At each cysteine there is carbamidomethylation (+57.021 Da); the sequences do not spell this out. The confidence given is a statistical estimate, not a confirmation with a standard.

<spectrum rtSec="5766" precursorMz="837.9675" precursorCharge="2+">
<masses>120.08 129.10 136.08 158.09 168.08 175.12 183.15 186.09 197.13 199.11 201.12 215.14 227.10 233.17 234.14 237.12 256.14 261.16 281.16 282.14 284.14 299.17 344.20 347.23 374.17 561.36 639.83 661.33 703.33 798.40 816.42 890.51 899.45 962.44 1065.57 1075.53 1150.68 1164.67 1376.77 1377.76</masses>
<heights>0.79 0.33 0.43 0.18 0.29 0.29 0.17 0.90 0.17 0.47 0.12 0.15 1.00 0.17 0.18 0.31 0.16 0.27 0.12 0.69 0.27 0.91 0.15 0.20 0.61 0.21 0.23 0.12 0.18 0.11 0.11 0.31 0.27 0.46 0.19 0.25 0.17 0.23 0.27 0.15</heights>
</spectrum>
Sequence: QGLPEFLSEITILSK - almost certain, 99%
Precursor error: -2.1 ppm
Share of listed intensity explained: 69%
Backbone bonds with an ion: 7 of 14
Order taken from the database: Q1-G2, P4-E5, F6-L7, S8-I10, T11-I12, S14-K15
Peak assignments:
* 227.10 = internal PE
* 299.17 = b3
* 186.09 = b2
* 120.08 = immonium F
* 282.14 = b3-NH3
* 374.17 = internal PEF
* 199.11 = internal PE-CO
* 129.10 = y1-H2O
* 890.51 = y8
* 168.08 = b2-H2O
* 1376.77 = y12
* 261.16 = internal FL
* 561.36 = y5
* 347.23 = y3
* 158.09 = a2
* 234.14 = y2
* 703.33 = internal PEFLSE
* 233.17 = internal FL-CO
* 197.13 = internal IT-H2O
* 1150.68 = y10
* 215.14 = internal IT
* 201.12 = internal LS
* 281.16 = b3-H2O

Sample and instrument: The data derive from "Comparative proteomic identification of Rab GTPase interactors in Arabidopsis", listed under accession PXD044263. The sample was prepared from Arabidopsis thaliana. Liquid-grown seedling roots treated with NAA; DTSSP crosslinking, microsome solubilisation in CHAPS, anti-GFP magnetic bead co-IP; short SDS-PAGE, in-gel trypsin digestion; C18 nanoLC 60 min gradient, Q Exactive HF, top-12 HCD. Sample details: strain: Col-0; material: roots; treatment: naphthyl acetic acid; dose: 5 µM; time: 3 days after treatment (17 days growth); medium: 0.3x Murashige and Skoog, 1% sucrose, liquid; extract: anti-GFP co-immunoprecipitation of crosslinked microsomes. The enzyme used for digestion was trypsin.